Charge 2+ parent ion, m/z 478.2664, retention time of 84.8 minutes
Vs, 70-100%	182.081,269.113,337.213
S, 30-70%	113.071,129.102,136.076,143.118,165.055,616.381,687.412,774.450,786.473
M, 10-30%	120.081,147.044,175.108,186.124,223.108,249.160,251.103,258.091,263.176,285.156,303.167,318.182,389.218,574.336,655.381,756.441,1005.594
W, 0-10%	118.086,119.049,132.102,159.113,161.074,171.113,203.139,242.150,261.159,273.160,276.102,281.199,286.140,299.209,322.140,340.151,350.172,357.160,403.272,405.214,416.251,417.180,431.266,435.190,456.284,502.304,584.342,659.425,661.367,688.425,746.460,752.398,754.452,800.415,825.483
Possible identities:
#1 GKLGFLASY: 99%
Elemental formula: C46H70N10O12 | Mass error: +0.8 ppm | Cleavages seen: 5 of 8 | Source protein: Sterol regulatory element-binding protein 2 (SREBF2, Q12772) | Position in protein: 730-738 | Species: Homo sapiens | Order taken from the database: G1-K2, G4-L6
Peak assignments:
y1	182.081
y2	269.113
y3	340.151
b2	186.124
b3	299.209
b6	616.381
b7	687.412
b8	774.450
y2-H2O	251.103
y3-H2O	322.140
y7-H2O	752.398
b3-H2O	281.199
b8-H2O	756.441
a7	659.425
a8	746.460
internal LG-CO	143.118
internal LG	171.113
internal FL	261.159
internal LGF	318.182
internal GFLA	389.218
internal LGFL	431.266
imm F	120.081
imm Y	136.076

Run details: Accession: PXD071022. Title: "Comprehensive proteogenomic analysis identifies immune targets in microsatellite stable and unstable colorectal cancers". The sample analysed here came from Homo sapiens. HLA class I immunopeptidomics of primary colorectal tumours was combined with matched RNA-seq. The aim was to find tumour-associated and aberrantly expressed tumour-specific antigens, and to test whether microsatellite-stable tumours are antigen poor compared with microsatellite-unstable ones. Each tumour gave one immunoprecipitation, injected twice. Peptides analyzed as is, no protease digest. The instrument used was Orbitrap Ascend.